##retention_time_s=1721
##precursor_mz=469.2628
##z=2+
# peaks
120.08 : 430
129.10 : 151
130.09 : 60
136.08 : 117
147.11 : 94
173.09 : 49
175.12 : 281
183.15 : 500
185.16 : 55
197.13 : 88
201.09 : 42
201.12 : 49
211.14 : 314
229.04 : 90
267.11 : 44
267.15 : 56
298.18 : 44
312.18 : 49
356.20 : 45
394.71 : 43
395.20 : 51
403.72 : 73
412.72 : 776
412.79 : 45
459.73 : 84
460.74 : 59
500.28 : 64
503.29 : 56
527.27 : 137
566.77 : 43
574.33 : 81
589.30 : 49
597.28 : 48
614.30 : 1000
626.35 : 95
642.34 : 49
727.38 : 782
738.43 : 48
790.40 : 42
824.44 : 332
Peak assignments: y1 (175.12), a2 (183.15), internal LS (201.12), b2 (211.14), internal PLS (298.18), y2 (312.18), y7-H2O++ (403.72), y7++ (412.72), y4 (527.27), y5-NH3 (597.28), y5 (614.30), b6 (626.35), y6 (727.38), y7 (824.44)
First choice: LPLSSQHR, almost certain, 99%
Theoretical neutral mass: 936.5141 Da; Bond coverage: 6 of 7; Protein match: Matrin-3 (MATR3, P43243); Position in protein: 95-102; Precursor neutral mass: 936.511 Da; Specificity: one end was not made by the enzyme; Residues whose order the peaks leave open: S5-Q6

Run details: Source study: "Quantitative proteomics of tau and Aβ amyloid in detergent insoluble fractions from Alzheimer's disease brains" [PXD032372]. The sample analysed here came from Homo sapiens. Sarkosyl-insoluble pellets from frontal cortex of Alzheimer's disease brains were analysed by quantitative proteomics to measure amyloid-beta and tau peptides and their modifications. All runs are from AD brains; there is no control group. Sample details: material: frontal cortex; clinical group: Alzheimer's disease. Protease: trypsin. Spectra from Orbitrap Eclipse, fragmentation method HCD.